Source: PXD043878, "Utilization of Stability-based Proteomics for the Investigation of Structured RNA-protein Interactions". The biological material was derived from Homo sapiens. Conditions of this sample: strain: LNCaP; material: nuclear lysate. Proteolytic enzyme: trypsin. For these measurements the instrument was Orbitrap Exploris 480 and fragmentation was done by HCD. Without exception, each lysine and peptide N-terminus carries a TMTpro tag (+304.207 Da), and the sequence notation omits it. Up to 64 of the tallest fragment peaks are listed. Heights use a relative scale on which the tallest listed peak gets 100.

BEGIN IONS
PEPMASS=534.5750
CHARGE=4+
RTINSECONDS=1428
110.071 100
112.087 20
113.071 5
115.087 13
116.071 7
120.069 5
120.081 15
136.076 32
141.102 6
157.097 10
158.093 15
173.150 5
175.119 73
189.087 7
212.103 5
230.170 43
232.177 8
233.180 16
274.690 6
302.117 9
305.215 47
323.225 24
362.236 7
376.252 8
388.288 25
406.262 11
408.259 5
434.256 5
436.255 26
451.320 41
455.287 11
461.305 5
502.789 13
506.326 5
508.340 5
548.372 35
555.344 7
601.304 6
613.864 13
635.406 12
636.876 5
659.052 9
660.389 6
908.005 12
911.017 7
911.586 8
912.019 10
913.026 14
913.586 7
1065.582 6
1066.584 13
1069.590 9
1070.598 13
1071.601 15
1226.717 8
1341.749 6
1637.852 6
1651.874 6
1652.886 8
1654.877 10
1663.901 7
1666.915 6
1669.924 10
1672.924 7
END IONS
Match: GKDSLYAQGKR
Chance of being right: 0.99
Modified residues: only the fixed ones
Theoretical neutral mass: 2134.2680 Da
Error: +1.3 ppm
Matched intensity: 27%
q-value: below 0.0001
Protein match: Large ribosomal subunit protein eL42 (RPL36A, P83881)
Residues: 29-39
Protein's organism: Homo sapiens
What each peak is: 112.087 imm R-NH3, 136.076 imm Y, 158.093 y1-NH3, 175.119 y1, 305.215 whole tag, 362.236 b1, 455.287 b3++, 555.344 b5++, 613.864 y8++, 636.876 b6++, 1226.717 y8, 1341.749 y9